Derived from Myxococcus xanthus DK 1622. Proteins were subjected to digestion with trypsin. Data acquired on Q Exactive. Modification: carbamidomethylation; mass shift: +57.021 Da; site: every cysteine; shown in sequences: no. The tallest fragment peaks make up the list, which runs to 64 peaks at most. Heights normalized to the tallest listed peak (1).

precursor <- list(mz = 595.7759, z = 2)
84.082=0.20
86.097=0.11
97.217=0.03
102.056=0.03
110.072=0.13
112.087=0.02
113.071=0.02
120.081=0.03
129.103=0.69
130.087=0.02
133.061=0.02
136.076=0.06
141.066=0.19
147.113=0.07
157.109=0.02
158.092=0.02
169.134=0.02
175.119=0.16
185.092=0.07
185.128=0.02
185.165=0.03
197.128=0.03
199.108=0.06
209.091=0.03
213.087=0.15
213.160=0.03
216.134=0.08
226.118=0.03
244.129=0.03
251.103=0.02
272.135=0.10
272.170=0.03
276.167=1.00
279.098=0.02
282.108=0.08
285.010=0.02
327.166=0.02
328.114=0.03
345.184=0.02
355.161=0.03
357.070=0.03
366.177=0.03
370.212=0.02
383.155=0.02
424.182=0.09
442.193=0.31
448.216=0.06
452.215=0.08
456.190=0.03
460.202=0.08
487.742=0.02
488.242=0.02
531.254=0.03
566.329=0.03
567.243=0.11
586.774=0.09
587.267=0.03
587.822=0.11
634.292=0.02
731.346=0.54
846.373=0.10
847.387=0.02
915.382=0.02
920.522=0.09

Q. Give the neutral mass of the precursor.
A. Neutral mass = 2 × (m/z − 1.00728) = 1189.537 Da.

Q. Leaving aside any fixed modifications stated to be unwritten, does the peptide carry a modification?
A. Yes. Mods: deamidation on N8.

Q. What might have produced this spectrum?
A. ESKDPWGN(deam)TR - 99%

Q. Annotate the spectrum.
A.
175.119 → y_1
276.167 → y_2
448.216 → y_4
634.292 → y_5
731.346 → y_6
366.177 → y_6(2+)
846.373 → y_7
487.742 → y_8(2+)
531.254 → y_9(2+)
460.202 → b_4
915.382 → b_8
157.109 → y_1-H2O
158.092 → y_1-NH3
327.166 → b_3-H2O
442.193 → b_4-H2O
102.056 → a_1
586.774 → p-H2O(2+)
587.267 → p-NH3(2+)
185.092 → internal DP-CO
213.087 → internal DP
216.134 → internal SK
244.129 → internal KD
456.190 → internal DPWG
84.082 → imm(K-NH3)
112.087 → imm(R-NH3)
488.242 → y_8(2+) M+1

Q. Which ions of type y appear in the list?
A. y1, y2, y4, y5, y6, y7, y8 and y9.

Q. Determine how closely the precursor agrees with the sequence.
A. Error in ppm: +0.7 (calculated m/z 595.7755).

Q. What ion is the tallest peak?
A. What appears at m/z 276.167 is y_2, namely the last 2 residues (TR), charge 1+.

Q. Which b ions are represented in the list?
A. b4 and b8.